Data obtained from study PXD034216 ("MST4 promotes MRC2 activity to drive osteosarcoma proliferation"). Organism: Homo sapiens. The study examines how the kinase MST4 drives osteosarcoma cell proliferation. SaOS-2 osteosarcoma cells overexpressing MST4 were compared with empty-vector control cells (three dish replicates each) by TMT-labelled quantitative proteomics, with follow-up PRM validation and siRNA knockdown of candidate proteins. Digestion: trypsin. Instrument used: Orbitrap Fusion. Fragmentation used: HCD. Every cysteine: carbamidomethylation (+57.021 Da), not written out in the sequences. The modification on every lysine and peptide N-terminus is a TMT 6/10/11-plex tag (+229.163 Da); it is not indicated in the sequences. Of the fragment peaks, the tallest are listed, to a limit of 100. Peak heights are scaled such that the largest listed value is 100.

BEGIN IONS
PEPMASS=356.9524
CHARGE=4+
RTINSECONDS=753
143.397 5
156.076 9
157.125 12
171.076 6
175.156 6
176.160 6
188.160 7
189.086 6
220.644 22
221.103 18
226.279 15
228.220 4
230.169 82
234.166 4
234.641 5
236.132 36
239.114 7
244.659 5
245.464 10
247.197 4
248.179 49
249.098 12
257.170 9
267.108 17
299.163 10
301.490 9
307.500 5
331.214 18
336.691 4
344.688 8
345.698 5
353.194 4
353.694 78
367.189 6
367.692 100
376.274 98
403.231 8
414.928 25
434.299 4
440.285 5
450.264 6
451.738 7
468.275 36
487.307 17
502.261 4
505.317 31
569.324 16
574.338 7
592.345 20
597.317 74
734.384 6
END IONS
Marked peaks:
ion	m/z
y1	376.27
y2	505.32
y3	592.35
b1	331.21
b2	468.28
b2^2	234.64
b3	597.32
b3^2	299.16
b4	734.38
b4^2	367.69
b4^3	245.46
b6^3	307.50
y2-H2O	487.31
y3-H2O	574.34
b2-H2O	450.26
b6-H2O^2	451.74
a2	440.29
a3	569.32
HE-CO internal	239.11
HE-H2O internal	249.10
HE internal	267.11
cleaved tag	230.17
Matches:
1. THEHVSEK (prob. 99%)
PTMs: only the fixed ones | Formula: C56[13C]8H103N15[15N]2O19 | Precursor error: -1.4 ppm | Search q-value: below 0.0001 | Protein match: Isoform 5 of Calpastatin (CAST, P20810-5) | Protein positions: 23-30 | Observed mass: 1423.780 Da | Residues the ladder does not order: none